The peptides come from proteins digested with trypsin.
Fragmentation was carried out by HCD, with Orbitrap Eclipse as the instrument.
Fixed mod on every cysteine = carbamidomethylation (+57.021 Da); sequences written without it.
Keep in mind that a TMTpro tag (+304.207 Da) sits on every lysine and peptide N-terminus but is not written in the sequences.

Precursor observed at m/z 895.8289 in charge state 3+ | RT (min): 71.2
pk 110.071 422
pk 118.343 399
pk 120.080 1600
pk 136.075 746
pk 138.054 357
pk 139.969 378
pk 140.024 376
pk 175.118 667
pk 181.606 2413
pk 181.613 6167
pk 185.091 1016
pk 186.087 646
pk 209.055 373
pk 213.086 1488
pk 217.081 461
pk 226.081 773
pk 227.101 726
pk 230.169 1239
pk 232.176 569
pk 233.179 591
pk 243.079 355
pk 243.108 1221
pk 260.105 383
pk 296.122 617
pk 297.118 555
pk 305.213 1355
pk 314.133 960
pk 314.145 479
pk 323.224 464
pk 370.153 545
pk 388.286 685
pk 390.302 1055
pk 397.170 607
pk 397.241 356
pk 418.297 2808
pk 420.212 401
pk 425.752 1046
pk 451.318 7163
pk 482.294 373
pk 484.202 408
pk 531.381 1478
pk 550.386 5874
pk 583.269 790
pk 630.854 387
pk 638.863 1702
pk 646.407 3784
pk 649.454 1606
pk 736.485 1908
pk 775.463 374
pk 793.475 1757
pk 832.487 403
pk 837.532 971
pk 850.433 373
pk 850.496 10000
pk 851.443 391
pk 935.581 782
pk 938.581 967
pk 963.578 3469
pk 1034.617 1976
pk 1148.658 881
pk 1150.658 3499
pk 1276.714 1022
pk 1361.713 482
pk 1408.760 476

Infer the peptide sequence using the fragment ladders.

The precursor ion at m/z 895.8289 carries charge 3+, so its neutral mass is 2684.465 Da.

y ladder as read from the C-terminus, with water plus a proton (19.018) as the base:
y1 451.318: +432.300 = K(+304.21)
y2 550.386: +99.068 = V
y3 649.454: +99.068 = V
y4 736.485: +87.031 = S
y5 837.532: +101.047 = T
y6 938.581: +101.049 = T
y8 1150.658: +212.077 = maybe D + P; order not shown
MH+ - last y ion: 1534.81 = unidentified residues

Reading the b ions from the N-terminus, with a proton (1.007) as the start:
b1 418.297: +417.290 = L/I with the terminal +304.21
b2 531.381: +113.084 = L/I
b3 646.407: +115.026 = D
b4 793.475: +147.068 = F
b5 850.496: +57.021 = G
b6 963.578: +113.082 = L/I
b7 1034.617: +71.039 = A
b8 1148.658: +114.041 = N
b9 1276.714: +128.056 = Q

From b 1276.714, y 1150.658 and the neutral mass: 259.11 = maybe C(+57.02) + V, or M + Q; order not shown

That gives LLDFGLANQ(259.11 Da)(212.077 Da)TTSVVK; these steps do not settle the rest. Any L could be I.

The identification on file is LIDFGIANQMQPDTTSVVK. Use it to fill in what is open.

259.11 Da is MQ, whose residues add up to 259.099.
212.077 Da is PD, whose residues add up to 212.080.
Its calculated mass is 2684.470 Da, and the precursor gives 2684.465.

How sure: 0.99
What each peak is: F immonium = 120.080, PD-CO internal = 185.091, AN internal = 186.087, PD internal = 213.086, DT internal = 217.081, NQ internal = 243.108, QM internal = 260.105, PDT-H2O internal = 296.122, cleaved tag = 305.213, PDT internal = 314.133, ANQ internal = 314.145, a1 = 390.302, b1 = 418.297, y1 = 451.318, b2 = 531.381, y2 = 550.386, y9-H2O^2+ = 630.854, b3 = 646.407, y3 = 649.454, y4 = 736.485, b4-H2O = 775.463, b4 = 793.475, b5-H2O = 832.487, y5 = 837.532, b5 = 850.496, a6 = 935.581, y6 = 938.581, b6 = 963.578, b7 = 1034.617, b8 = 1148.658, y8 = 1150.658, b9 = 1276.714